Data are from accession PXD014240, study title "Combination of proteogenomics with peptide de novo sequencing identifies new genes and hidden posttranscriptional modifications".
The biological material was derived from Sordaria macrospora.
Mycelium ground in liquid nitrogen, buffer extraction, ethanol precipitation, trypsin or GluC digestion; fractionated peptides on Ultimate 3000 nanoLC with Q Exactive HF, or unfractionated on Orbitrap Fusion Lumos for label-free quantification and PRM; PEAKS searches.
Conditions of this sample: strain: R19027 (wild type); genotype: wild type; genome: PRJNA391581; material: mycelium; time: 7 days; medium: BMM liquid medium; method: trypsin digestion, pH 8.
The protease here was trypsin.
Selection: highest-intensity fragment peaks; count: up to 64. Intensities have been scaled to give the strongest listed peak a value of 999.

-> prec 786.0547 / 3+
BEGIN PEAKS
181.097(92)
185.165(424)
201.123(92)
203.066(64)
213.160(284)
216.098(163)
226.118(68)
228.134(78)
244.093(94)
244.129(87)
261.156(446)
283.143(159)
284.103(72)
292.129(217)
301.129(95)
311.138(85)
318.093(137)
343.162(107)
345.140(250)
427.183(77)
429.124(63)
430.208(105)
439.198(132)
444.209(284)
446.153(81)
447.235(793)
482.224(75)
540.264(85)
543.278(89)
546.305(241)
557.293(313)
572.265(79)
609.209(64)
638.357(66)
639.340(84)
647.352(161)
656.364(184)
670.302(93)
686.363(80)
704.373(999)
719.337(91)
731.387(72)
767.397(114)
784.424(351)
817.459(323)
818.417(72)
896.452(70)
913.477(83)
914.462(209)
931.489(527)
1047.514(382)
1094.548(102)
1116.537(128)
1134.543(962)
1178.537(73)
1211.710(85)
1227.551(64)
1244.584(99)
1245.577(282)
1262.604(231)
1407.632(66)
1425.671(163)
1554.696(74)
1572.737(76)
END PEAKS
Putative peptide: IVTNEVQFYQSDDLGTVWNK, probability 99%
Modified residues: none
Precursor error: +1.7 ppm
Explained intensity: 88%
Cleavages seen: 14 of 19
Protein's organism: Sordaria macrospora
Observed mass: 2355.142 Da
Order not fixed by the main ion series: I1-V2, T3-E5, N19-K20
Assignments:
BEGIN PEAKS
181.097(92) none
185.165(424) a2
201.123(92) internal VT
203.066(64) internal SD
213.160(284) b2
216.098(163) internal TN
226.118(68) none
228.134(78) internal VQ
244.093(94) internal NE
244.129(87) y2-NH3
261.156(446) y2
283.143(159) internal FY-CO
284.103(72) none
292.129(217) internal YQ
301.129(95) internal WN
311.138(85) internal FY
318.093(137) internal SDD
343.162(107) internal NEV
345.140(250) internal TNE
427.183(77) none
429.124(63) none
430.208(105) y3-NH3
439.198(132) internal QFY
444.209(284) internal VTNE
446.153(81) internal QSDD
447.235(793) y3
482.224(75) none
540.264(85) b5-NH3
543.278(89) none
546.305(241) y4
557.293(313) b5
572.265(79) none
609.209(64) none
638.357(66) b6-H2O
639.340(84) b6-NH3
647.352(161) y5
656.364(184) b6
670.302(93) none
686.363(80) y6-H2O
704.373(999) y6
719.337(91) none
731.387(72) none
767.397(114) b7-NH3
784.424(351) b7
817.459(323) y7
818.417(72) none
896.452(70) none
913.477(83) b8-H2O
914.462(209) b8-NH3
931.489(527) b8
1047.514(382) y9
1094.548(102) b9
1116.537(128) y10-H2O
1134.543(962) y10
1178.537(73) none
1211.710(85) none
1227.551(64) none
1244.584(99) y11-H2O
1245.577(282) y11-NH3
1262.604(231) y11
1407.632(66) b12-NH3
1425.671(163) y12
1554.696(74) none
1572.737(76) y13
END PEAKS